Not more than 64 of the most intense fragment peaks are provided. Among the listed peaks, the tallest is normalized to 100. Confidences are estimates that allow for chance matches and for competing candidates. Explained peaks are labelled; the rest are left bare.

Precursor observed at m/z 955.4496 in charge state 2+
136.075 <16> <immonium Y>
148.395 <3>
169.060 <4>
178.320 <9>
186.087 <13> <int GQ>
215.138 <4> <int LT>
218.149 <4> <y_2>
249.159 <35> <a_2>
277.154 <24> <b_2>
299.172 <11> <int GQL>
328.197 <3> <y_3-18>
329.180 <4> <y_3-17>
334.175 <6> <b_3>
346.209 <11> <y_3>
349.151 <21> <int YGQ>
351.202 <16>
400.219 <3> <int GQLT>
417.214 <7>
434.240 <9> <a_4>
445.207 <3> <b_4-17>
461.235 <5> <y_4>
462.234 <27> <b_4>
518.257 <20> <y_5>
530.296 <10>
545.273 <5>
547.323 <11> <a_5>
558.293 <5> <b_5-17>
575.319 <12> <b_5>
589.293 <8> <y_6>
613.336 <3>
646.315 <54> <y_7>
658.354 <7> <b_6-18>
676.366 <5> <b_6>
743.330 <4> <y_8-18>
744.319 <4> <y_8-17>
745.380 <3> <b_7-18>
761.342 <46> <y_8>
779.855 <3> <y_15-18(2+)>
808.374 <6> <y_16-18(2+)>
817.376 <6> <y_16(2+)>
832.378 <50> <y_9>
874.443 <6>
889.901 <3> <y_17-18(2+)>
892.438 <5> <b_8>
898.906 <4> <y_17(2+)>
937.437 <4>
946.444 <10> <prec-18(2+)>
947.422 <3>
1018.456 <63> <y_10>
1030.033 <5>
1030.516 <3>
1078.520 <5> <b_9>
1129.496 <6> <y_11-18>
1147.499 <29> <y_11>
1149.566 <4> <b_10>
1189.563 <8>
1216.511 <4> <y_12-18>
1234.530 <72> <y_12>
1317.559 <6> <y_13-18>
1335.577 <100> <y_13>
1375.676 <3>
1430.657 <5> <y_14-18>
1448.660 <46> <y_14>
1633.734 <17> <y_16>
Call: LYGQLTSEWAN[Deamidated]GAGDQAK
Est. probability: 99%
Mods: deamidation on N11 | Error: -0.4 ppm | Precursor neutral mass: 1908.885 Da | Residues whose order the peaks leave open: A17-K18

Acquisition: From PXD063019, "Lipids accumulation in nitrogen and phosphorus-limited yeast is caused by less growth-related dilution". Species in the dataset: Yarrowia lipolytica and Rhodotorula toruloides. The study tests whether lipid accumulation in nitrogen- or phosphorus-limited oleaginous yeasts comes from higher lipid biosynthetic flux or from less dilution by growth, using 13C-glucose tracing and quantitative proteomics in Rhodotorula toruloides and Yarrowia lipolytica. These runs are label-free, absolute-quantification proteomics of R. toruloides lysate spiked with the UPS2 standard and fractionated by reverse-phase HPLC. Recorded for this sample: strain: IFO0880; material: cells; method: label-free data-dependent acquisition, Orbitrap Fusion Lumos. The digestion used trypsin. Fragmentation technique: HCD.